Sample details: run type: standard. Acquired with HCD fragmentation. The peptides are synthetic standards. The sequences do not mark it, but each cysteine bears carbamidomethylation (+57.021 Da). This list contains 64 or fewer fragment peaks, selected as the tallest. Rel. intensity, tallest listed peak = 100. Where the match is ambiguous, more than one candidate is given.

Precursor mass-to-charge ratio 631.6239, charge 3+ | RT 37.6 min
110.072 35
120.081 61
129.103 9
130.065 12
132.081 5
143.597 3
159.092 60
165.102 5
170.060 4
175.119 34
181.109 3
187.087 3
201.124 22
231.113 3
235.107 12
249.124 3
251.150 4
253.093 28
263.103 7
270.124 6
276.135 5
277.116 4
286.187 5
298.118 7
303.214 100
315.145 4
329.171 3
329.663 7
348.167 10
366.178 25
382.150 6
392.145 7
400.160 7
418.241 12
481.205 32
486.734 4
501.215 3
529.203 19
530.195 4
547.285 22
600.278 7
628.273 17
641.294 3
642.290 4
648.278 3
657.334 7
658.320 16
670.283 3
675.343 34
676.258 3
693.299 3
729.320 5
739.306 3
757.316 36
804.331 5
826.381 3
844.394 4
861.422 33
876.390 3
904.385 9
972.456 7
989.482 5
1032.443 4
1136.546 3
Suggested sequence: DIHDFEFQWQEDKR 99%
Modifications: none; Formula: C85H117N23O27; Calculated mass: 1891.8489 Da; Intensity explained: 88%; Observed mass: 1891.850 Da
Interpreted peaks:
y1+ 175.119
y2+ 303.214
y3+ 418.241
y4+ 547.285
y5+ 675.343
y6+ 861.422
y7+ 989.482
y8+ 1136.546
b3+ 366.178
b4+ 481.205
b5+ 628.273
b6+ 757.316
b7+ 904.385
b8+ 1032.443
y2-NH3+ 286.187
y2-NH3++ 143.597
y5-H2O+ 657.334
y5-NH3+ 658.320
y5-H2O++ 329.171
y5-NH3++ 329.663
y6-NH3+ 844.394
y7-NH3+ 972.456
y7-NH3++ 486.734
b3-H2O+ 348.167
b6-H2O+ 739.306
a2+ 201.124
a5+ 600.278
a6+ 729.320
a7+ 876.390
internal DF-CO 235.107
internal FE-CO 249.124
internal IH 251.150
internal HD 253.093
internal DF 263.103
internal FQ 276.135
internal FE 277.116
internal QW 315.145
internal DFE 392.145
internal HDF 400.160
internal HDFE 529.203
imm(H) 110.072
imm(F) 120.081
imm(W) 159.092